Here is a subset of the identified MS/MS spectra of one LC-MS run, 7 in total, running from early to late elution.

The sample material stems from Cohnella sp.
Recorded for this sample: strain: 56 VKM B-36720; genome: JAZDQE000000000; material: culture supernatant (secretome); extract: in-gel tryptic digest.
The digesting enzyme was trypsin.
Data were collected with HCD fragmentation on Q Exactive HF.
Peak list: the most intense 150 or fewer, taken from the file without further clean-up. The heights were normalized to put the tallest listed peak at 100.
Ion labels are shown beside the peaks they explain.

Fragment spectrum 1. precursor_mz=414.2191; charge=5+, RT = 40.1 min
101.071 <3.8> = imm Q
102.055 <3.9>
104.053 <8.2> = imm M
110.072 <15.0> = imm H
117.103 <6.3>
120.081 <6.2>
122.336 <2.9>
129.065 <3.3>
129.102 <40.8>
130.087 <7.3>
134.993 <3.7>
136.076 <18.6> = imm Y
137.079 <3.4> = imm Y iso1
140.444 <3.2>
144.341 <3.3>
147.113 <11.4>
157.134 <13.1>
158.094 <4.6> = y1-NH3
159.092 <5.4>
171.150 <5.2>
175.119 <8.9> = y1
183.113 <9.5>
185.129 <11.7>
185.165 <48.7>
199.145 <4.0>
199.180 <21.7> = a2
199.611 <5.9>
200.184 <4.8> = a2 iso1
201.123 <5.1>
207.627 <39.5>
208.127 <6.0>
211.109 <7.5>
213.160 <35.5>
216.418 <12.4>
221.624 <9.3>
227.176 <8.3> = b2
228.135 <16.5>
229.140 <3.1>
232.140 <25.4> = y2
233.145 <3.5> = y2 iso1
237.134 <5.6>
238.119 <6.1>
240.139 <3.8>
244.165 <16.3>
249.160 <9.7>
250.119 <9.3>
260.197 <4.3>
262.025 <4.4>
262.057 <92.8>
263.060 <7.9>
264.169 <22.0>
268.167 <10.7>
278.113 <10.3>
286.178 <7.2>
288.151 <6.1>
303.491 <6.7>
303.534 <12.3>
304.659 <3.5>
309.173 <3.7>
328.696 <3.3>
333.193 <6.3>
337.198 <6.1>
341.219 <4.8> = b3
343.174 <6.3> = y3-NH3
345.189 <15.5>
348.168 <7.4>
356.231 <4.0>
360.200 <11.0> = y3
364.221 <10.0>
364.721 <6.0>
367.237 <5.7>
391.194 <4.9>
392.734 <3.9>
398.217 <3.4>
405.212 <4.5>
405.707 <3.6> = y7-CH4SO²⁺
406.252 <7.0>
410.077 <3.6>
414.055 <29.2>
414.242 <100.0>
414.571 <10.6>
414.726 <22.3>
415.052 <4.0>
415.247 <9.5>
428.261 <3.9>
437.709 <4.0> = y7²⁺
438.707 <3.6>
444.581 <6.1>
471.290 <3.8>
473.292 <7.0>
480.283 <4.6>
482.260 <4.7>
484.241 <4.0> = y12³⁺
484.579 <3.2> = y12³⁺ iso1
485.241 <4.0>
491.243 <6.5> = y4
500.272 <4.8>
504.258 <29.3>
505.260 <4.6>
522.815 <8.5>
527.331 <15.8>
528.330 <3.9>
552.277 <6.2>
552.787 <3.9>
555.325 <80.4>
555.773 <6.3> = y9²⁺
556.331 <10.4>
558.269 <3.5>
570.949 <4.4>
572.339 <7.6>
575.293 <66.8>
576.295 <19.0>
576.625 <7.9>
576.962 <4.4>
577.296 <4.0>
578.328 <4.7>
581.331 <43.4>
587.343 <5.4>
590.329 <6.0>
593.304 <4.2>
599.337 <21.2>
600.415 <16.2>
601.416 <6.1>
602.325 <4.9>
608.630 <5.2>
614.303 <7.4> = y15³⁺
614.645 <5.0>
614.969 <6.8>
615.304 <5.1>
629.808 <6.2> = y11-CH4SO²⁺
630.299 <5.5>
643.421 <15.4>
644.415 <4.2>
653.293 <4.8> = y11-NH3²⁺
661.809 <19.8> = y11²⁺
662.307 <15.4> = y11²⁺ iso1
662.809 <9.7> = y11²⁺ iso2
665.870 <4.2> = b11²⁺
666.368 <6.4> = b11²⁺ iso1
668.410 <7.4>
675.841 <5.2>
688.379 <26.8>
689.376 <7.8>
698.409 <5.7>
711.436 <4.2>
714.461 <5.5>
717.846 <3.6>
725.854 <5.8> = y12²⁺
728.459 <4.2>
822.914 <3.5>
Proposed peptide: LLNYIKPDHVHVM(+15.99)MQGR
Conf.: good
Close rivals: LLNYIKPDHVHVMM(+15.99)QGR (speculative)
The fragments leave the site open.
Precursor mass error: +1.8 ppm
From protein: Fe-S cluster assembly ATPase SufC (sufC, A0ABT6TFQ2)
Another precursor seems to contribute: SRTPIIAGNWK, 3+, precursor 414.90. Ions: 147.113 y1; 333.193 y2; 345.189 b3; 504.258 y4; 555.325 b5; 575.293 y5; 668.410 b6; 688.379 y6

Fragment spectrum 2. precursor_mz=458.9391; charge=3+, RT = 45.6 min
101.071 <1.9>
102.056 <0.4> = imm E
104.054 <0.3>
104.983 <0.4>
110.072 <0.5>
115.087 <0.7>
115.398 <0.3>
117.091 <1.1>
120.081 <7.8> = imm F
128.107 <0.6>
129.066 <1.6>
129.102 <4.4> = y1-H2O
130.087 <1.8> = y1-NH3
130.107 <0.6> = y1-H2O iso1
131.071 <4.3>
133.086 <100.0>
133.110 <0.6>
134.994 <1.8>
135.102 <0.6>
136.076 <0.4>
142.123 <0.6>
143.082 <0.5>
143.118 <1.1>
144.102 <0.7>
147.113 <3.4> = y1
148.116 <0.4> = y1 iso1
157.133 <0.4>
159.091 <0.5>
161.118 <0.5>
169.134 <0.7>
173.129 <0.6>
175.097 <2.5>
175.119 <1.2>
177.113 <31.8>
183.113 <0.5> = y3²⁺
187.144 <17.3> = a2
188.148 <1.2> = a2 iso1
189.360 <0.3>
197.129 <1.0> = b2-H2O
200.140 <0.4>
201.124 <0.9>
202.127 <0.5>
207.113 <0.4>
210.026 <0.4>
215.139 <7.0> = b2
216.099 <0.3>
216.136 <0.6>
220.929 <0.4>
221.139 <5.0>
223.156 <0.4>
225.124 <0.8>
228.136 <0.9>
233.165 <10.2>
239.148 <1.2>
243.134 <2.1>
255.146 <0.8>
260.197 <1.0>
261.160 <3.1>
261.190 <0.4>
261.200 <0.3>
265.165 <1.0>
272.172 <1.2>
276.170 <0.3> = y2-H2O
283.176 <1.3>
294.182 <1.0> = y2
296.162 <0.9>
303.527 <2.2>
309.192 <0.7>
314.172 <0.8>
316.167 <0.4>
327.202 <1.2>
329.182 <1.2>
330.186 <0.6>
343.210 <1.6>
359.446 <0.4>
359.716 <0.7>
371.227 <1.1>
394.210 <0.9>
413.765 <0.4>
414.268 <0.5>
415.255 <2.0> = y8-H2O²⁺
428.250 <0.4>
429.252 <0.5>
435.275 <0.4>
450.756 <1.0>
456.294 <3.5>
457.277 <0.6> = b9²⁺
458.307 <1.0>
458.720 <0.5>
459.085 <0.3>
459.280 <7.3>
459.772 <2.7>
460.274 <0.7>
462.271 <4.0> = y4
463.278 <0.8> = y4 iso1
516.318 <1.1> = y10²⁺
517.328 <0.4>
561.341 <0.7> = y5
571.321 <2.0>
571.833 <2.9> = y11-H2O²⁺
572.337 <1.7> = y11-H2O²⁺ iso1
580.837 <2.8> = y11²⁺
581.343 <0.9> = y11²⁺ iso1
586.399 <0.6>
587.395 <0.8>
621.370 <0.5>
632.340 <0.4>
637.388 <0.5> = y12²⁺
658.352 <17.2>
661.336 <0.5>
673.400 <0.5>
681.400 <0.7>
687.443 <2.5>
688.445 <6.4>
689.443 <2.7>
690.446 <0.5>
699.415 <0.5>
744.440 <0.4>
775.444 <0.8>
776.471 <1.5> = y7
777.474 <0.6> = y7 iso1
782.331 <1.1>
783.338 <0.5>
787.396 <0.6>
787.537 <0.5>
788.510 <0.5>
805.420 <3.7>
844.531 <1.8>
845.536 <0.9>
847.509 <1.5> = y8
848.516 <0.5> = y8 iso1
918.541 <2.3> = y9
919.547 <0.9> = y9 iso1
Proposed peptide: TIEIAASKVPAFK
Conf.: firm
Precursor mass error: +2.6 ppm
From protein: HU family DNA-binding protein (KB449_30905, A0ABT6TRA5)
Another precursor seems to contribute: LFSDLAPR, 2+, precursor 459.76. Ions: 175.119 y1; 261.160 b2; 272.172 y2; 343.210 y3; 456.294 y4; 571.321 y5; 658.352 y6; 805.420 y7

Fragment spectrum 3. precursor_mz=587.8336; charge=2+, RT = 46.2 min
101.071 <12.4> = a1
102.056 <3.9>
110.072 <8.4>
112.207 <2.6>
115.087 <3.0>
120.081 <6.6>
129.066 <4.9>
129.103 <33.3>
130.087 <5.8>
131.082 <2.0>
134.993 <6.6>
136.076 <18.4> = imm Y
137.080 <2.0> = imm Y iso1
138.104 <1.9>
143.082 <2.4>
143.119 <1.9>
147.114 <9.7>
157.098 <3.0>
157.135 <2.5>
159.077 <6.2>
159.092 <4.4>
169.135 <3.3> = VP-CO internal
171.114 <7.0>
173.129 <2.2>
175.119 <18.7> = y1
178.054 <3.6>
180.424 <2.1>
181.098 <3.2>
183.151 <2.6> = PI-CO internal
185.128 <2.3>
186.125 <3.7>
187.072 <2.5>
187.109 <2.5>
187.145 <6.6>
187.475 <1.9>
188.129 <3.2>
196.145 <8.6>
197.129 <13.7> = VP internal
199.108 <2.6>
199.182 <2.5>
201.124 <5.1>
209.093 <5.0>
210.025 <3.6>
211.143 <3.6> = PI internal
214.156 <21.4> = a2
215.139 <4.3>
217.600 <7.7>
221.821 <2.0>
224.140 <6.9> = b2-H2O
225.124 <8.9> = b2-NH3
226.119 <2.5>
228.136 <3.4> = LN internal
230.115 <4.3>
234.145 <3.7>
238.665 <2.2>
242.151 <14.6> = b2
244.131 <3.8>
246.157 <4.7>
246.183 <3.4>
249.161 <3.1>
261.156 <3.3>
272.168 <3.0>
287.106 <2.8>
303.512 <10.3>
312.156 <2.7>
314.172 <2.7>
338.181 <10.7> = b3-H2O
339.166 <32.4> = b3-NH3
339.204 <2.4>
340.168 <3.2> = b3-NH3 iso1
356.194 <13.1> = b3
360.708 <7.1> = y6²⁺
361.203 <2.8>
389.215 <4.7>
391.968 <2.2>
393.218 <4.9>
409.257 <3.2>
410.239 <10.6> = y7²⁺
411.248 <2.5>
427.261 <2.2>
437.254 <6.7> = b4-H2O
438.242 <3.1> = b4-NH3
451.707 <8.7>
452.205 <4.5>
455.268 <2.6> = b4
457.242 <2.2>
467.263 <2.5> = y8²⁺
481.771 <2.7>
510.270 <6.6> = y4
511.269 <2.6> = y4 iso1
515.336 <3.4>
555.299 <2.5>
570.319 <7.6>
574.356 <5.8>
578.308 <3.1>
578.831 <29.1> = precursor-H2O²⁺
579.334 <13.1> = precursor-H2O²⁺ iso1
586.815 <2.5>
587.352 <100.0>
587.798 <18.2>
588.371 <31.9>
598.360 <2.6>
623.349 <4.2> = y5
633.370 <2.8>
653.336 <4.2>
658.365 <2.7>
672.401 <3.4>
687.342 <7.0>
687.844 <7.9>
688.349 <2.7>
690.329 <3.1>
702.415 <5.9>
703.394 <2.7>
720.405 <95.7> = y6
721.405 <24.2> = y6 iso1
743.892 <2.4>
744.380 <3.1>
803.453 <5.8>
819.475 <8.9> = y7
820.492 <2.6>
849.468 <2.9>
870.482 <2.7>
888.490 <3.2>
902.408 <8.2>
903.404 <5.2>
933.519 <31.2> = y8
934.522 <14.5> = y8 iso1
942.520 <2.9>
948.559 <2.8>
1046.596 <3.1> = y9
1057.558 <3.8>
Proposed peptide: QLNVPIYATR
Conf.: firm
Precursor mass error: +1.7 ppm
From protein: Ribonuclease J (rnj, A0ABT6TJX5)

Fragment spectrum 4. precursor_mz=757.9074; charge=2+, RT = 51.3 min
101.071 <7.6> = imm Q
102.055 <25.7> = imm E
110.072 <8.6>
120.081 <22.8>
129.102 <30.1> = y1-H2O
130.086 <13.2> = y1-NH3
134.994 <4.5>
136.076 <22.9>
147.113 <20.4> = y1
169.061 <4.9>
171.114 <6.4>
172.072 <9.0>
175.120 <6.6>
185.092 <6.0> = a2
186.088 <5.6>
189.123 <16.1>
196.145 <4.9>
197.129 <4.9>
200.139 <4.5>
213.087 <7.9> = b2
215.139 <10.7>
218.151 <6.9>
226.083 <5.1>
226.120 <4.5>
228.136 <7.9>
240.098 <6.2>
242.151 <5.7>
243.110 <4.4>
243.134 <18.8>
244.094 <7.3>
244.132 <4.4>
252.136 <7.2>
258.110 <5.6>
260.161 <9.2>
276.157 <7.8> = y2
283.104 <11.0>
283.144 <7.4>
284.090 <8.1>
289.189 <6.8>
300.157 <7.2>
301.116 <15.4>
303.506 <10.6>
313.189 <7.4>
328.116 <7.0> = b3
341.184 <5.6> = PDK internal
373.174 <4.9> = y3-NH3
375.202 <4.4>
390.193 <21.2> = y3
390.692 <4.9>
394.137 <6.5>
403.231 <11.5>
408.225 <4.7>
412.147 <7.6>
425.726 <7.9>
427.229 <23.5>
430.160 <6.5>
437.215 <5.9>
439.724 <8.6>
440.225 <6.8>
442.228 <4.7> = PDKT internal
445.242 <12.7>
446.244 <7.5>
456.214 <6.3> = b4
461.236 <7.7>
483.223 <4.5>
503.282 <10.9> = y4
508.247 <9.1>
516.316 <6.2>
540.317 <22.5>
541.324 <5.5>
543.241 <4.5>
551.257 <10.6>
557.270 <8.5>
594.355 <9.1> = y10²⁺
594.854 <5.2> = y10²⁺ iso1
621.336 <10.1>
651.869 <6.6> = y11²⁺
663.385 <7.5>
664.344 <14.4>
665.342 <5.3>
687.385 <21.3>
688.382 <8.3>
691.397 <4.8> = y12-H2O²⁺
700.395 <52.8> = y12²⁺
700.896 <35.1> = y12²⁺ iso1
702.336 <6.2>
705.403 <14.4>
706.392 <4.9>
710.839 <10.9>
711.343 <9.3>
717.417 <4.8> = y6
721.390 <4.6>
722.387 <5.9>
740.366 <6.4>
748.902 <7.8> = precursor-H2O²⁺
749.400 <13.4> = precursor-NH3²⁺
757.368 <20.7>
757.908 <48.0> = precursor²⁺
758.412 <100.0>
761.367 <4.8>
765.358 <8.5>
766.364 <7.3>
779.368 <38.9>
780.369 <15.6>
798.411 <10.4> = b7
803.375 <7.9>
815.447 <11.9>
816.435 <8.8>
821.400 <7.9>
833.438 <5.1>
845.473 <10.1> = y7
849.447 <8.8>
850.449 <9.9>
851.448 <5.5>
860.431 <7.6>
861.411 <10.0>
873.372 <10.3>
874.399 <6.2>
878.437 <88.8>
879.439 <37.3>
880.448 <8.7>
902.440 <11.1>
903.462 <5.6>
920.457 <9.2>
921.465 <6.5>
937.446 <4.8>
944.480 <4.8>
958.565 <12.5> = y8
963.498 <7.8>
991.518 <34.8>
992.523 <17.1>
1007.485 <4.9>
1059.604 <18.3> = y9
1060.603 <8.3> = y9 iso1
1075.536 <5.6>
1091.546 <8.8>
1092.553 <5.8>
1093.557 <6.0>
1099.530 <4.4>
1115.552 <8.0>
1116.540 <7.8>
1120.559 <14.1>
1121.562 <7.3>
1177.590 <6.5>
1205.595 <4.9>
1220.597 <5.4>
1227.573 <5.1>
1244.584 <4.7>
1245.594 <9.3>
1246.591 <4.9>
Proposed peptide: DPDKTIQTLLNEK
Conf.: firm
Precursor mass error: +1.0 ppm
From protein: Elongation factor Ts (tsf, A0ABT6TH80)

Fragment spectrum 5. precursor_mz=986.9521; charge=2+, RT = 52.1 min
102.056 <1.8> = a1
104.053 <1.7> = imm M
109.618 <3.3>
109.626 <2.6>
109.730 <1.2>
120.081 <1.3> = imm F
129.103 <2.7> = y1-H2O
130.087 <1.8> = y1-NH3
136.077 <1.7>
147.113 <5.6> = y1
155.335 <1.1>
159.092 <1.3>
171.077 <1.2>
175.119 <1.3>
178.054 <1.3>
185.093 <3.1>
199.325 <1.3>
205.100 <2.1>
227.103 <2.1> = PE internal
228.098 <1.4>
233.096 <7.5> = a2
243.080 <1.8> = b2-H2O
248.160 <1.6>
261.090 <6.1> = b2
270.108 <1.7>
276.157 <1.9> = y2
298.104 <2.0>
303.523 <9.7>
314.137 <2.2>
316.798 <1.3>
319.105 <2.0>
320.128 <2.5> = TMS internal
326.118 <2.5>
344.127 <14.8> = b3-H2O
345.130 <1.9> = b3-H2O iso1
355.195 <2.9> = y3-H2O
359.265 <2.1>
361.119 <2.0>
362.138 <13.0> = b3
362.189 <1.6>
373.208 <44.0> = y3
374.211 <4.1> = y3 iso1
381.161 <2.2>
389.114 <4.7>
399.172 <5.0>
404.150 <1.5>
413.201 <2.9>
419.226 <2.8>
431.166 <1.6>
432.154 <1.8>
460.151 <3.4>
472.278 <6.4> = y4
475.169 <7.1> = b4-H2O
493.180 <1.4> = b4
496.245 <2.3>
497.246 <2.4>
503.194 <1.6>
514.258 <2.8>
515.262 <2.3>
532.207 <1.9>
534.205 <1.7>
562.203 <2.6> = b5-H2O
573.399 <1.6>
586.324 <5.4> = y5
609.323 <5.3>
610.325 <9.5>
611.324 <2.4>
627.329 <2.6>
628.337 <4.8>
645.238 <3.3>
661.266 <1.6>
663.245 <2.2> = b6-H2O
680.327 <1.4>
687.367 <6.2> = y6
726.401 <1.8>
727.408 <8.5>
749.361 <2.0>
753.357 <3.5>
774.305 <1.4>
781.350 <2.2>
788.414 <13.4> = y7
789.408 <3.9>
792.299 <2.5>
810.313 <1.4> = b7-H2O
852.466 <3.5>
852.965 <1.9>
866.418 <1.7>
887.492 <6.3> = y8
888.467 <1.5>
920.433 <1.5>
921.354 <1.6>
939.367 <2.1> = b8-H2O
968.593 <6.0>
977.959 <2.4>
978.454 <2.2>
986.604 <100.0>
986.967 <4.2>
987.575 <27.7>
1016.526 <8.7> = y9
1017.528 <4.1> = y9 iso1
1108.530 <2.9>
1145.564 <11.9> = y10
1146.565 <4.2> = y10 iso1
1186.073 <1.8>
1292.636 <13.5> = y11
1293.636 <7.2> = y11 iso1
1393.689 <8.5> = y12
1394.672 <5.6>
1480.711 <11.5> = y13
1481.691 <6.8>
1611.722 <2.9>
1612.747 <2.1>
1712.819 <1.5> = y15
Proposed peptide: EMTMSTFEEVTTNVPEK
Conf.: firm
Precursor mass error: +4.6 ppm
From protein: Large ribosomal subunit protein uL2 (rplB, A0ABT6T984)

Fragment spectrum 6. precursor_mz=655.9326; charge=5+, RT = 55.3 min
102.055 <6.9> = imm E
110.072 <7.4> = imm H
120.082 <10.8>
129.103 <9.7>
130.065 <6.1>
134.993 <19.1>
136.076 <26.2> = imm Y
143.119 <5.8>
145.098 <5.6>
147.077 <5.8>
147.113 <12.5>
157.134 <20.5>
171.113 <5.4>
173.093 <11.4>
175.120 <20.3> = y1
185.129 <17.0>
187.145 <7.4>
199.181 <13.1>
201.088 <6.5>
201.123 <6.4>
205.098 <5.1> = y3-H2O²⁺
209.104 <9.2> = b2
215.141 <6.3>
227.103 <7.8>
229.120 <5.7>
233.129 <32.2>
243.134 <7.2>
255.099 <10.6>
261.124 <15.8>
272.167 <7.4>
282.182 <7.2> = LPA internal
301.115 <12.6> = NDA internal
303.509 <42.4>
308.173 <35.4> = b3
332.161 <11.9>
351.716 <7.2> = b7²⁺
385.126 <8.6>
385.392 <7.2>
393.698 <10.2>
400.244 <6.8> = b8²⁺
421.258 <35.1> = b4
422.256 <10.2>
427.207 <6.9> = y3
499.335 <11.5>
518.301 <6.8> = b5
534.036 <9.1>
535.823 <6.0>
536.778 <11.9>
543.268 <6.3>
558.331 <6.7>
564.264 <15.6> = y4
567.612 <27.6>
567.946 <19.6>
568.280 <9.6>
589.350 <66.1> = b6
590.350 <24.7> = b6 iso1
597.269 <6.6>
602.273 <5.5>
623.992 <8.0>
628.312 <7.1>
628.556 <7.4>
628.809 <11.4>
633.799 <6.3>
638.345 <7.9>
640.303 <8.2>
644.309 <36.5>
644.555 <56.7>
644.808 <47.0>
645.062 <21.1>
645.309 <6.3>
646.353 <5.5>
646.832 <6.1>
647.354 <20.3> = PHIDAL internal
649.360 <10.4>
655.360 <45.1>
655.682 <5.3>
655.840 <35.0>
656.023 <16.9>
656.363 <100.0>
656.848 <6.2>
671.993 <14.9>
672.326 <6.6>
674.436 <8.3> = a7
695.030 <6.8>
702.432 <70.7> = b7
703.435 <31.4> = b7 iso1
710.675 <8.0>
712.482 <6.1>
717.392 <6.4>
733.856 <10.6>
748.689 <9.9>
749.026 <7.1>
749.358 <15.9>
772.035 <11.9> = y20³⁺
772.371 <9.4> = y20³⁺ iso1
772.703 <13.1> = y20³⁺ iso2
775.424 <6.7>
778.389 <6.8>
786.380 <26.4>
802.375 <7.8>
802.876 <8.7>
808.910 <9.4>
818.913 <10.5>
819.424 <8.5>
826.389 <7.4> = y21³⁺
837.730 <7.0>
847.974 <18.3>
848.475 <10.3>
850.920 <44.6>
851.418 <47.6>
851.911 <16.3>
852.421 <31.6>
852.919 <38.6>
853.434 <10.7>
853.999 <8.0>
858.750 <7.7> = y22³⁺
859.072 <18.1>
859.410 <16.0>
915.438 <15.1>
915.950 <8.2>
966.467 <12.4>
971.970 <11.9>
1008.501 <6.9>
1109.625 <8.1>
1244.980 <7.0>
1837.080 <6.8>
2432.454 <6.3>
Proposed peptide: AHVLPALPYSNDALEPHIDALTMEIHHDR
Conf.: good
Precursor mass error: +2.2 ppm
From protein: Superoxide dismutase (KB449_25330, A0ABT6TNJ4)

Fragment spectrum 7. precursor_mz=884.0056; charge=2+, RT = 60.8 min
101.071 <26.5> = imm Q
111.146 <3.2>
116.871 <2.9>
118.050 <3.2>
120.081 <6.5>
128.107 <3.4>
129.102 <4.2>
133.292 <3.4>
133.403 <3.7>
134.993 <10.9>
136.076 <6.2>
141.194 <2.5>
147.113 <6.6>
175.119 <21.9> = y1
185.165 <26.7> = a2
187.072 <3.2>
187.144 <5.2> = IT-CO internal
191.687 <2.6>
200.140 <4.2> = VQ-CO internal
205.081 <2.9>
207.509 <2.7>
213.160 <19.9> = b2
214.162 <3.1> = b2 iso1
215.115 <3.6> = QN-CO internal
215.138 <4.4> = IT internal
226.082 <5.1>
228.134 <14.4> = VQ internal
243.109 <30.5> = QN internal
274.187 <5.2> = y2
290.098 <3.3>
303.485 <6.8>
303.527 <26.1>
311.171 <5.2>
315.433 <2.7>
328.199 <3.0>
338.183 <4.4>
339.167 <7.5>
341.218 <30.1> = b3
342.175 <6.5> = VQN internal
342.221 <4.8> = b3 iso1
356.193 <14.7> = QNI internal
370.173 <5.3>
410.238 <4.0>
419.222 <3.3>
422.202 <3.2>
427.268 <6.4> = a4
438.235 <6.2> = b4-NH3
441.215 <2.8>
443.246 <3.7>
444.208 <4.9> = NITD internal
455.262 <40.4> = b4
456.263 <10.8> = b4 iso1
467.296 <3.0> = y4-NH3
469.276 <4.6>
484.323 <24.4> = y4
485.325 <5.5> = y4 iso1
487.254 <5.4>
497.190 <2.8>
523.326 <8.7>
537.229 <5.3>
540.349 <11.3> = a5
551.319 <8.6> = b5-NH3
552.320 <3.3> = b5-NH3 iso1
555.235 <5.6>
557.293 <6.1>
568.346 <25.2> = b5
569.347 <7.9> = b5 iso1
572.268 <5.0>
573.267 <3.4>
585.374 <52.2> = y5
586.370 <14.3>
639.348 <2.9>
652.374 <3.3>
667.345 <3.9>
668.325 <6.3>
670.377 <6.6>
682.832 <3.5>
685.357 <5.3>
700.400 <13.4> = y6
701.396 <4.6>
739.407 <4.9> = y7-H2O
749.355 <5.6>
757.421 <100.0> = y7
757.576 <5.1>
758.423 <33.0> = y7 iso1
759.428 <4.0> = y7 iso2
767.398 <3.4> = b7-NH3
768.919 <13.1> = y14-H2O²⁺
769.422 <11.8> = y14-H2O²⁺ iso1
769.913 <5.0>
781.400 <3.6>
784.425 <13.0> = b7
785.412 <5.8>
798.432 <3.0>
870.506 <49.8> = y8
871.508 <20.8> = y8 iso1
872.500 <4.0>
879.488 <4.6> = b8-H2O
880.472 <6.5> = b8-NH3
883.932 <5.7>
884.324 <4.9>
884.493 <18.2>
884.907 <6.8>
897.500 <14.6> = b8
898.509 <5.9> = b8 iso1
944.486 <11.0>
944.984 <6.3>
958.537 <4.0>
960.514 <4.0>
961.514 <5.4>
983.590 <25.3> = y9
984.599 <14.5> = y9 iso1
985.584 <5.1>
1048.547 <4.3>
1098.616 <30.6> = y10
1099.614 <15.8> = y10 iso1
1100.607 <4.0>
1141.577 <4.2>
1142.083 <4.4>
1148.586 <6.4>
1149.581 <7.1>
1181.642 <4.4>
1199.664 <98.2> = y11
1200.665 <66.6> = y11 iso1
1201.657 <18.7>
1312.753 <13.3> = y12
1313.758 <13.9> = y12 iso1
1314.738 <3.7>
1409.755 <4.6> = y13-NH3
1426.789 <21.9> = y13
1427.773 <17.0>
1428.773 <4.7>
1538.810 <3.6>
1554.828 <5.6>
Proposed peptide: IVQNITDLIGDTPLVR
Conf.: firm
Precursor mass error: +1.6 ppm
From protein: Cysteine synthase (cysK, A0ABT6TR73)